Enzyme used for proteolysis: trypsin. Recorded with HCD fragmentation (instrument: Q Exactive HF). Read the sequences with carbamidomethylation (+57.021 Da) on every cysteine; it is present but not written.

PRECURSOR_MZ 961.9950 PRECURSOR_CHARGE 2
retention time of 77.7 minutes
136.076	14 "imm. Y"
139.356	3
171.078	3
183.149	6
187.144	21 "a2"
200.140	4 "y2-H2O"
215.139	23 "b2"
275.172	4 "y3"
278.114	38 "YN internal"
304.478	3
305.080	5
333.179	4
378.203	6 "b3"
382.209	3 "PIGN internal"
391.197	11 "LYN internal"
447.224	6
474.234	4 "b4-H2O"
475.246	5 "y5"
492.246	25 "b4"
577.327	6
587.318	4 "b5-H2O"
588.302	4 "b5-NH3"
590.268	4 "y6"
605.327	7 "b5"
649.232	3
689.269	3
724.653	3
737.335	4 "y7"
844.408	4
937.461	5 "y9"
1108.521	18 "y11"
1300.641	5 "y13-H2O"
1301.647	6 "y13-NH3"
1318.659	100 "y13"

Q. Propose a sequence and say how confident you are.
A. TLYNIPIGNSLFDEAGAK (confident, 99%)

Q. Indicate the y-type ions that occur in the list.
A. y3, y5, y6, y7, y9, y11 and y13.

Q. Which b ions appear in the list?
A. b2, b3, b4 and b5.

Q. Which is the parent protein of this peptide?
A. Phosphoglycerate kinase (SMACR_03048, A0A8S8ZW14), residues 247 to 264.

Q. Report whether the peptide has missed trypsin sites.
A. None.